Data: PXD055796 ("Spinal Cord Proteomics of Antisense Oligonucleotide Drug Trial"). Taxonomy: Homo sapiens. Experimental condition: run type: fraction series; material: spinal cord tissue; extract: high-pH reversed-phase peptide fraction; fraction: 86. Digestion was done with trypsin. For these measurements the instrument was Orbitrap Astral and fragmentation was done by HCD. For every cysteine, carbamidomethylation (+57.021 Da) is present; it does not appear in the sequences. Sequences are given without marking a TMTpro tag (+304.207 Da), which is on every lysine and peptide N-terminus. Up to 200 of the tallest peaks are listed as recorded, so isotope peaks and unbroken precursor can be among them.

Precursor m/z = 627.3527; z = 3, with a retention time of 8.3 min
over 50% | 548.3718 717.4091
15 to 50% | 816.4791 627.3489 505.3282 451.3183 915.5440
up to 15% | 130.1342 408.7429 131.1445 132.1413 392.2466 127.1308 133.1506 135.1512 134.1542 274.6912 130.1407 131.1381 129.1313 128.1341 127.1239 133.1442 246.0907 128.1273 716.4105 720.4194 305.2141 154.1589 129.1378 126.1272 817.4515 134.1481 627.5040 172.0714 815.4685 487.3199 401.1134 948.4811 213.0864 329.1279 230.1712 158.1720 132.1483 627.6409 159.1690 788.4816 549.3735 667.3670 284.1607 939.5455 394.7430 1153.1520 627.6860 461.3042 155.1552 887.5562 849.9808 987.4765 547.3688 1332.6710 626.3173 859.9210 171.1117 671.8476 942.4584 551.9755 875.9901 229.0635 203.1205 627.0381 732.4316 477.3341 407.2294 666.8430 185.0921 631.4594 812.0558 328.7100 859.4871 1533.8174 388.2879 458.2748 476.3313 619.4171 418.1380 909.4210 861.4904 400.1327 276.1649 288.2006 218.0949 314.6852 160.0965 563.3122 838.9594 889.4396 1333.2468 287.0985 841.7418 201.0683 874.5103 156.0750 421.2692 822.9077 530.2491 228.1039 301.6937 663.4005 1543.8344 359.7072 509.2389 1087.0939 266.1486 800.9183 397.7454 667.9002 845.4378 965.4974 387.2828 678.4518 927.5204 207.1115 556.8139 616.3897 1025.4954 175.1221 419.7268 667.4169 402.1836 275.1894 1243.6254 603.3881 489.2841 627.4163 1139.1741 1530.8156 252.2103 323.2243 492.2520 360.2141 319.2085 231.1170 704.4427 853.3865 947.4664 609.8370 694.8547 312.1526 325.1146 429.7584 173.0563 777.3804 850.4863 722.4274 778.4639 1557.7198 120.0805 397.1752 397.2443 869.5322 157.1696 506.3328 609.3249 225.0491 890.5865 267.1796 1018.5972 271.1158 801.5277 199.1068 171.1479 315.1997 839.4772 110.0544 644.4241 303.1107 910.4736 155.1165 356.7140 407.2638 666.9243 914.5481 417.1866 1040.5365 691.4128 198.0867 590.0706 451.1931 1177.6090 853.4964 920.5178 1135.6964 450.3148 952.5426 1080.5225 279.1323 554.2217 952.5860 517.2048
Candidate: SLPDVVMNGDPK
Probability: 0.99
Modifications: only the fixed ones | Theoretical neutral mass: 1879.0370 Da | Precursor error: -0.4 ppm | Share of listed intensity explained: 67% | Bond coverage: 9 of 11 | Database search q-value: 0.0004 | Neutral mass: 1879.036 Da | Residues the ladder does not order: P3-D4, M7-N8
Assigned peaks: 126.1272 reporter ion | 127.1239 reporter ion | 127.1308 reporter ion | 128.1273 reporter ion | 128.1341 reporter ion | 129.1313 reporter ion | 129.1378 reporter ion | 130.1342 reporter ion | 130.1407 reporter ion | 131.1381 reporter ion | 131.1445 reporter ion | 132.1413 reporter ion | 132.1483 reporter ion | 133.1442 reporter ion | 133.1506 reporter ion | 134.1481 reporter ion | 134.1542 reporter ion | 135.1512 reporter ion | 172.0714 internal NG | 173.0563 internal GD | 185.0921 internal PD-CO | 203.1205 internal VM-CO | 213.0864 internal PD | 218.0949 internal MN-CO | 231.1170 internal VM | 246.0907 internal MN | 274.6912 y(2)^2 | 287.0985 internal NGD | 303.1107 internal MNG | 305.2141 intact tag | 312.1526 internal PDV | 392.2466 b(1) | 418.1380 internal MNGD | 451.3183 y(1) | 477.3341 a(2) | 487.3199 b(2)-H2O | 505.3282 b(2) | 506.3328 b(2) 13C | 548.3718 y(2) | 549.3735 y(2) 13C | 627.3489 prec^3 | 663.4005 y(3) | 717.4091 b(4) | 720.4194 y(4) | 788.4816 a(5) | 816.4791 b(5) | 887.5562 a(6) | 915.5440 b(6) | 948.4811 y(6)-NH3 | 965.4974 y(6) | 1332.6710 b(10)